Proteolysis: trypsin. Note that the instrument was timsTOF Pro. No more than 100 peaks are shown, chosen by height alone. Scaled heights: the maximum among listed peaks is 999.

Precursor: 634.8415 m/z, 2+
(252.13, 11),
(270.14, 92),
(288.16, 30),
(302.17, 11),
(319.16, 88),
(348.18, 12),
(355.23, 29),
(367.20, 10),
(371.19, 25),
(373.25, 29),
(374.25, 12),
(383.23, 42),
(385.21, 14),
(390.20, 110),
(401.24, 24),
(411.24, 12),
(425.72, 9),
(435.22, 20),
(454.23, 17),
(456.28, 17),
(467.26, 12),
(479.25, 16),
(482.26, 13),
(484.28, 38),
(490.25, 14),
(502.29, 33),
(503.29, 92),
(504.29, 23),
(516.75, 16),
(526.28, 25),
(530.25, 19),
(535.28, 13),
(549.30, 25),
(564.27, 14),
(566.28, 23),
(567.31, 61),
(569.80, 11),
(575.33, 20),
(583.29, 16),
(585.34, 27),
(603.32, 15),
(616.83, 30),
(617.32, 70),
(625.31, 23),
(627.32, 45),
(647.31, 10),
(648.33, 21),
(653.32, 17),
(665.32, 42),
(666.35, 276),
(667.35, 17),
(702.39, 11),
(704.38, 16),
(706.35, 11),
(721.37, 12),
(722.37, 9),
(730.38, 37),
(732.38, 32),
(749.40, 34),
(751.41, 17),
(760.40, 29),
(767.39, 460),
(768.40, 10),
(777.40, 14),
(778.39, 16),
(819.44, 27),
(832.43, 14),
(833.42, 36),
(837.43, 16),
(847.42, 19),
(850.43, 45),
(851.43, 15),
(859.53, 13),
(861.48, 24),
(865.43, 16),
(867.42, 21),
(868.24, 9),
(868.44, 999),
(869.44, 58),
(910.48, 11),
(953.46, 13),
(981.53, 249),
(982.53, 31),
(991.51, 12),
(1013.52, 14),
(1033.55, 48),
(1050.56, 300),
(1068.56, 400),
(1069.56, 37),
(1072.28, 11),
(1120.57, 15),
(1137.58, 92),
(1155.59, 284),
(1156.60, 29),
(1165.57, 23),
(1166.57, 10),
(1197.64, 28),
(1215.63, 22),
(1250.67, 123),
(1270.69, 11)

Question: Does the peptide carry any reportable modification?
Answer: No modifications to list.

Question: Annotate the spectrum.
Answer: 270.14 [b3-H2O]; 288.16 [b3]; 302.17 [internal SIT]; 319.16 [y3]; 373.25 [a4]; 374.25 [a4 isotope]; 383.23 [b4-H2O]; 390.20 [y4]; 401.24 [b4]; 425.72 [y8-H2O²⁺]; 479.25 [internal ITTY]; 482.26 [y9-H2O²⁺]; 484.28 [b5-H2O]; 502.29 [b5]; 503.29 [y5]; 504.29 [y5 isotope]; 648.33 [y6-H2O]; 666.35 [y6]; 667.35 [y6 isotope]; 767.39 [y7]; 768.40 [y7 isotope]; 850.43 [y8-H2O]; 851.43 [y8-H2O isotope]; 861.48 [b8-H2O]; 868.44 [y8]; 869.44 [y8 isotope]; 981.53 [y9]; 982.53 [y9 isotope]; 1068.56 [y10]; 1069.56 [y10 isotope]; 1137.58 [y11-H2O]; 1155.59 [y11]; 1156.60 [y11 isotope]

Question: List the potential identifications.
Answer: LSSITTYLADGK
Confidence: 99%

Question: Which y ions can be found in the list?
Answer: y3, y4, y5, y6, y7, y8, y9, y10 and y11.

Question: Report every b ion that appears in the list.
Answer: b3, b4 and b5.

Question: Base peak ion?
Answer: m/z 868.44 corresponds to y8, i.e. the last 8 residues (TTYLADGK), charge 1+.